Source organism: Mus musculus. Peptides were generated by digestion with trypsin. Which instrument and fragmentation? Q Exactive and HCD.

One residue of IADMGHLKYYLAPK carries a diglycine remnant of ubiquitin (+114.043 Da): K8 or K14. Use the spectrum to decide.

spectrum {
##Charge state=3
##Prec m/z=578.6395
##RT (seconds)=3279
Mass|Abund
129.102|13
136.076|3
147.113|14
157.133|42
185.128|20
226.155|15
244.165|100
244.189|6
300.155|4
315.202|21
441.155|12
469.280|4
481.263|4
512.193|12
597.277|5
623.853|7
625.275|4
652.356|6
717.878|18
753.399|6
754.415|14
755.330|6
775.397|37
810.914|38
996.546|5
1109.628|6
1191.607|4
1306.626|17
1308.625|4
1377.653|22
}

The modified site is K8, giving IADMGHLK[GG]YYLAPK. Checked against y2 at 244.165, y3 at 315.202 and b10 at 1306.626: K8 fits, no fit for K14.

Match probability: 99%
Identified fragments:
mz,ion
129.102,y1-H2O
136.076,Y immonium
147.113,y1
157.133,a2
185.128,b2
226.155,y2-H2O
244.165,y2
300.155,b3
315.202,y3
441.155,internal DMGH
597.277,a6
623.853,y9++
625.275,b6
652.356,y10++
717.878,y11++
754.415,y6
775.397,y12++
810.914,y13++
996.546,y7
1109.628,y8
1306.626,b10